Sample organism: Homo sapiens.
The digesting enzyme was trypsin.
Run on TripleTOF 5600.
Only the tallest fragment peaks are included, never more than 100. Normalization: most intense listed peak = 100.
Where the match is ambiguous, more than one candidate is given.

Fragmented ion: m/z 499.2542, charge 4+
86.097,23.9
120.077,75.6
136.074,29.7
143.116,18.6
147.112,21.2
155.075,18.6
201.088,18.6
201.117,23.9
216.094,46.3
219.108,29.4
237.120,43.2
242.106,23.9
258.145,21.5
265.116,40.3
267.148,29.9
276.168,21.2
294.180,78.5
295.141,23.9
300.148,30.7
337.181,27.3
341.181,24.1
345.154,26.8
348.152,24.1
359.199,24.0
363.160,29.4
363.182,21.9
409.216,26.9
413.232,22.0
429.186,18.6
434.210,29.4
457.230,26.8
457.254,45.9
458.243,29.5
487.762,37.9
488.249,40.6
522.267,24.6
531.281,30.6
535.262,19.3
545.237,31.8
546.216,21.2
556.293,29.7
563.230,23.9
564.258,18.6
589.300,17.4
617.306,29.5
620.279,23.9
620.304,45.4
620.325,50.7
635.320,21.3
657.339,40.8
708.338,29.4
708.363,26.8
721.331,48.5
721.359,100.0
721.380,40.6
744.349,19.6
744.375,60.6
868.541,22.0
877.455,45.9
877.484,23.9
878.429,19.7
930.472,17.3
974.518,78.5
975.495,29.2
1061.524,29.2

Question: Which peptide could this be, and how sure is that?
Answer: NTFAEVTGLSPGVTYYFK, 0.99

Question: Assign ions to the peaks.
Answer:
147.112 y1
294.180 y2
457.254 y3
620.304 y4
721.359 y5
877.455 y7
487.762 y8++
1061.524 y9
216.094 b2
363.160 b3
434.210 b4
276.168 y2-H2O
522.267 y9-H2O++
345.154 b3-H2O
545.237 b5-H2O
546.216 b5-NH3
258.145 internal VTG
341.181 internal SPGV
348.152 internal FAE
86.097 imm(L/I)
136.074 imm(Y)

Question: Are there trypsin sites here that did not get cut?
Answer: None.

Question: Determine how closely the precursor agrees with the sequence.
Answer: The expected m/z is 499.2531, making the error +2.2 ppm.

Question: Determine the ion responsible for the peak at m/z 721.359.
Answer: The signal at m/z 721.359 corresponds to y5, namely the last 5 residues (TYYFK), charge 1+.